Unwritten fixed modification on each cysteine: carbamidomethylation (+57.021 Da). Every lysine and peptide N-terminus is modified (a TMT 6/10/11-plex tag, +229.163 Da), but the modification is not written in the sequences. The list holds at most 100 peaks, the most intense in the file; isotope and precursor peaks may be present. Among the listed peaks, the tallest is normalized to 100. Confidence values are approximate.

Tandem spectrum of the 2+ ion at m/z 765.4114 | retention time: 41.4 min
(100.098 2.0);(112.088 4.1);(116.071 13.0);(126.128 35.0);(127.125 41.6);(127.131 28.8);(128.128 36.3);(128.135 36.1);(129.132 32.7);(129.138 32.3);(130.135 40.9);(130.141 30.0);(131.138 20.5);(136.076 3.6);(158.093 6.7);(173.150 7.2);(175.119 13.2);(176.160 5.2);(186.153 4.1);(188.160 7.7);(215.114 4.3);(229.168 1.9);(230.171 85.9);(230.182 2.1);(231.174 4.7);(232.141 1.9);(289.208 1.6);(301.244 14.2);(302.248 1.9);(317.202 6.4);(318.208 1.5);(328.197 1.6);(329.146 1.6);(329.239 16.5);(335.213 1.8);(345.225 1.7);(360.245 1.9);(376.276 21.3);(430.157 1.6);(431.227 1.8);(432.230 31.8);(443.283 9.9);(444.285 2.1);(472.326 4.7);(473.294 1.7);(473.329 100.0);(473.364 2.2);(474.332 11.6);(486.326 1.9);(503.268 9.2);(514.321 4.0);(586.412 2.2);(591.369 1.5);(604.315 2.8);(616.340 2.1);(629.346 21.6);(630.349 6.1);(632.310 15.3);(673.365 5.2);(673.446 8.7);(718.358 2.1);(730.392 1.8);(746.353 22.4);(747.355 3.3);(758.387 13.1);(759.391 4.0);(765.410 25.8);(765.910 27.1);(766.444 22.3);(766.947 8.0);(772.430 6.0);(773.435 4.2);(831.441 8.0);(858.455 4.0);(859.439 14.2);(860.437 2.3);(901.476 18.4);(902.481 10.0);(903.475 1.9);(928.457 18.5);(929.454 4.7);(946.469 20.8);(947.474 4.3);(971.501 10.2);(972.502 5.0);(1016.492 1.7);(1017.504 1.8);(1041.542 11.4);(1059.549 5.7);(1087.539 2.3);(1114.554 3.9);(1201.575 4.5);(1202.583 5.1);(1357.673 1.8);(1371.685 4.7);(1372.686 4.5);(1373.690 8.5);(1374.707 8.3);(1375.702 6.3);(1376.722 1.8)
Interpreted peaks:
mz,ion
175.119,y1 +R
232.141,y2 +G
345.225,y3 +L
616.340,y6 +GE[Methyl]A
673.365,y7 +G
772.430,y8 +V
901.476,y9 +E
1016.492,y10 +D
1087.539,y11 +A
1201.575,y12 +N
329.239,b1 +V
443.283,b2 +N
514.321,b3 +A
629.346,b4 +D
758.387,b5 +E
971.501,b8 +VGG
1114.554,b9 +E[Methyl]
158.093,y1-NH3
215.114,y2-NH3
328.197,y3-NH3
301.244,a1
486.326,a3
730.392,a5
765.410,precursor^2
329.146,GGE[Methyl]A internal
430.157,NADE internal
112.088,imm R-NH3
230.171,cleaved tag
126.128,reporter ion
127.125,reporter ion
127.131,reporter ion
128.128,reporter ion
128.135,reporter ion
129.132,reporter ion
129.138,reporter ion
130.135,reporter ion
130.141,reporter ion
131.138,reporter ion
231.174,cleaved tag+i
302.248,a1+i
444.285,b2+i
630.349,b4+i
759.391,b5+i
765.910,precursor^2+i
773.435,y8+i
902.481,y9+i
972.502,b8+i
1017.504,y10+i
1202.583,y12+i
Peptide call: VNADEVGGE[Methyl]ALGR
Conf.: probable
Molecular formula: C61[13C]4H109N18[15N]O23; Error: +2.2 ppm; Backbone bonds with an ion: 12 of 12; Neutral mass: 1528.808 Da

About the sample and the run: Biological source: Mus musculus. Conditions of this sample: strain: C57BL/6 background; material: tibialis anterior muscle; health: mixed: healthy and Duchenne muscular dystrophy models; time: 16 weeks of age; multiplexed genotypes: wild type, mdx, mdx52 (3 mice each); fraction: IEF fraction 35. Digestion protease: trypsin. Instrument: Q Exactive; fragmentation: HCD.